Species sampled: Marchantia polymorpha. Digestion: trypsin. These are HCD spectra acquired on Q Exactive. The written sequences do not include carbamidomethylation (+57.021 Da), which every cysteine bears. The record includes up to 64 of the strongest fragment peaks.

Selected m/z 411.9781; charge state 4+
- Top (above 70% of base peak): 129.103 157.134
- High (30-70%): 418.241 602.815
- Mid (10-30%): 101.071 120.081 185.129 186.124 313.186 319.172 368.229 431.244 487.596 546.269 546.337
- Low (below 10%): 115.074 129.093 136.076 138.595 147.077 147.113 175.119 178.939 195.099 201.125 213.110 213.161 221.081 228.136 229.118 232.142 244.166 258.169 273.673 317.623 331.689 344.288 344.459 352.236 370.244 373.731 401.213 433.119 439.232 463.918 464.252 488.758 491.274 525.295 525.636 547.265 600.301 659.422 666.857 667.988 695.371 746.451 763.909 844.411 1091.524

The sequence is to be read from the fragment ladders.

The 4+ precursor at m/z 411.9781 corresponds to a neutral mass of 1643.883 Da.

We read the y series from the C-terminus, starting from water plus a proton (19.018):
y1 175.119: +156.101 = R
y2 232.142: +57.023 = G
y3 319.172: +87.030 = S
y4 418.241: +99.069 = V
y5 546.337: +128.096 = K
y6 659.422: +113.085 = L/I
y7 746.451: +87.029 = S
y 1091.524: +345.073 = a gap, not read here
MH+ - last y ion: 553.37 = a gap, not read here

Start at 1.007 (a proton) and follow the b series from the N-terminus:
b2 185.129: +184.122 = tentatively A + L/I, order unknown
b 313.186: +128.057 = tentatively Q, or A + G, order unknown

b 313.186 plus y 1091.524 differs from the neutral mass plus two protons by 241.19 = tentatively K + L/I, order unknown

Together the steps give [184.122][128.057][241.19][345.073]SLKVSGR, with each open stretch written as its mass. Read L as L or I.

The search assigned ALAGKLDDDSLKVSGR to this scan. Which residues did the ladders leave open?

AL weighs 184.121, for the gap of 184.122.
AG weighs 128.059, for the gap of 128.057.
KL weighs 241.179, for the gap of 241.19.
DDD weighs 345.081, for the gap of 345.073.
The peptide's calculated mass is 1643.884 Da.

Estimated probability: 99%
Assigned peaks:
y1 175.119
y2 232.142
y3 319.172
y4 418.241
y5 546.337
y5(2+) 273.673
y6 659.422
y7 746.451
y7(2+) 373.731
y8(2+) 431.244
y9(2+) 488.758
y10 1091.524
y10(2+) 546.269
y11(2+) 602.815
y12(2+) 666.857
y13(2+) 695.371
y13(3+) 463.918
y14(3+) 487.596
y15(3+) 525.295
b2 185.129
b4 313.186
y4-NH3 401.213
a2 157.134
int GK 186.124
int SL 201.125
int LD 229.118
int LAGK 370.244
int DDDS 433.119
y13(3+)+i 464.252